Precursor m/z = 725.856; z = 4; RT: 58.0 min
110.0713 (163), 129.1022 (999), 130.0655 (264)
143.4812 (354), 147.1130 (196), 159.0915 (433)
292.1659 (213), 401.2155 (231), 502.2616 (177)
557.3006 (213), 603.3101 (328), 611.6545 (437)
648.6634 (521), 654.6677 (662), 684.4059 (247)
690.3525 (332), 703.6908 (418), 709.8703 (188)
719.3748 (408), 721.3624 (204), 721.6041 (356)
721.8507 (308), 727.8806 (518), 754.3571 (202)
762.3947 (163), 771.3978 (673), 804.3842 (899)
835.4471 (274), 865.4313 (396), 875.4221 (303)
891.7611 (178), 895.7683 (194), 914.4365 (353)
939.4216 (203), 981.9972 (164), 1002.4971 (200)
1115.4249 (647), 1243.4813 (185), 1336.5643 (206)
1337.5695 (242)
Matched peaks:
* 147.1130 = y1 +K
* 865.4313 = y7
* 1002.4971 = y8 +H
* 727.8806 = y12^2
* 771.3978 = y13^2 +S
* 835.4471 = y14^2 +K
* 557.3006 = y14^3
* 611.6545 = y15^3 +Y
* 654.6677 = y16^3 +E
* 703.6908 = y17^3 +F
* 891.7611 = y22^3
* 939.4216 = b8
* 129.1022 = y1-18
* 719.3748 = y12-17^2
* 762.3947 = y13-18^2
* 721.3624 = parent-18^4
* 721.6041 = parent-17^4
* 292.1659 = YK internal
* 110.0713 = imm H
* 721.8507 = parent-17^4 13C
Suggested sequence: KVGELNC[+47.9847]FEYKSPLEIHTIEDM[+15.9949]IK, doubtful

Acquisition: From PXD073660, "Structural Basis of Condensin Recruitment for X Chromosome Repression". In terms of species, the sample is from Caenorhabditis elegans. Conditions of this sample: treatment: BS3 cross-linking; dose: 0.5 mM BS3; extract: in-gel trypsin digest of cross-linked bands. Digestion of the proteins employed trypsin. Instrument used: Orbitrap Ascend.